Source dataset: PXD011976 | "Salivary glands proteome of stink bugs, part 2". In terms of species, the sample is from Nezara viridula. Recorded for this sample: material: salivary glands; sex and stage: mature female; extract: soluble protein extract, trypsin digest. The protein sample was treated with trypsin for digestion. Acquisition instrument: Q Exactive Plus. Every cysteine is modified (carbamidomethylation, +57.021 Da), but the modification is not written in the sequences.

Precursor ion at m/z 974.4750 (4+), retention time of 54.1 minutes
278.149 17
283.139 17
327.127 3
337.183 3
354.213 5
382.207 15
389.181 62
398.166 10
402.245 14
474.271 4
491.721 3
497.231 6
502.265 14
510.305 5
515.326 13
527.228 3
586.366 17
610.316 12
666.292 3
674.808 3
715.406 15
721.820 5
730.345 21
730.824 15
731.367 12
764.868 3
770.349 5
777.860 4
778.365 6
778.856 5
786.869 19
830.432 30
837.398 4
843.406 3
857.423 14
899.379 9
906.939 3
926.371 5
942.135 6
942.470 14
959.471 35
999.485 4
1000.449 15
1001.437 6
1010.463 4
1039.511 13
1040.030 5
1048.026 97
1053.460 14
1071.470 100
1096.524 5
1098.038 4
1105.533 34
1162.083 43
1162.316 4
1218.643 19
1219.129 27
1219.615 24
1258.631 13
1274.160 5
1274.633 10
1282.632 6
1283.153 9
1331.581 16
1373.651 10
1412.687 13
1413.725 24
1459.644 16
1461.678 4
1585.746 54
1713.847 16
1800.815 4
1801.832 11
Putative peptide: KPEDWNETAPYQILDPNAVKPDDWLEDEAINIR - almost certain, 99%
PTMs: none; Calculated monoisotopic mass: 3893.8748 Da; Explained intensity: 77%; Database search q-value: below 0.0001; Organism: Nezara viridula; Stretches of unproven order: K1-N6, P10-Y11, P21-D22, W24-L25, N31-R33
Labelled peaks:
ion	m/z
int(PNA)	283.139
int(DPN)	327.127
b_3-H2O+	337.183
int(PNAV)	382.207
int(PYQ)	389.181
int(DPNA)	398.166
y_3+	402.245
b_8-H2O++	491.721
int(PYQI)	502.265
y_4+	515.326
b_9-H2O++	527.228
y_5+	586.366
b_11++	666.292
y_6+	715.406
b_12-NH3++	721.820
b_6+	770.349
b_13-H2O++	777.860
b_13-NH3++	778.365
b_13++	786.869
y_7+	830.432
b_14++	843.406
y_14++	857.423
b_7+	899.379
y_15++	906.939
y_24+++	942.135
y_16++	942.470
y_8+	959.471
y_17++	999.485
b_8+	1000.449
y_18-NH3++	1039.511
y_18++	1048.026
b_9-H2O+	1053.460
b_9+	1071.470
y_19-H2O++	1096.524
y_19++	1105.533
y_20++	1162.083
y_21++	1218.643
y_10+	1258.631
y_22-NH3++	1274.160
y_22++	1282.632
b_11+	1331.581
y_11+	1373.651
y_24++	1412.687
b_12+	1459.644
y_13+	1585.746
y_14+	1713.847
b_15+	1800.815